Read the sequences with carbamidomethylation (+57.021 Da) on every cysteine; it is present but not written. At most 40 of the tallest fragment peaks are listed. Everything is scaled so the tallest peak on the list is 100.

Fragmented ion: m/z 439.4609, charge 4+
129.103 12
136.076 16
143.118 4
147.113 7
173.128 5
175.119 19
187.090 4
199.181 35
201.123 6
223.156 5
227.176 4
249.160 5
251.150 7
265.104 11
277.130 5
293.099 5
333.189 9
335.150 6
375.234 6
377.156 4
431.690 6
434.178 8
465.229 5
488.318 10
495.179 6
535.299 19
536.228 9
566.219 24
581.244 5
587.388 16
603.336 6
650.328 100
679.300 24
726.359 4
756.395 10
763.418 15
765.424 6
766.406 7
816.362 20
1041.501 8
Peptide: EQHGFNLLHLACCR, secure
Mods: only the fixed ones | Matched intensity: 25% | Cleavages seen: 7 of 13 | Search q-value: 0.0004
Peak labels:
175.12: y1
335.15: y2
377.16: b3-H2O
434.18: b4-H2O
465.23: y7++
495.18: y3
566.22: y4
581.24: b5-H2O
679.30: y5
816.36: y6

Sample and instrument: Sample species: Enterobacter cloacae. Sample details: strain: ATCC 23355; material: cell lysate; extract: streptavidin enrichment of click-labelled proteins. Proteins were cut into peptides with trypsin. Analysis was carried out on Q Exactive Plus. Processing: isotope clusters collapsed and converted to charge 1; other peaks left as measured.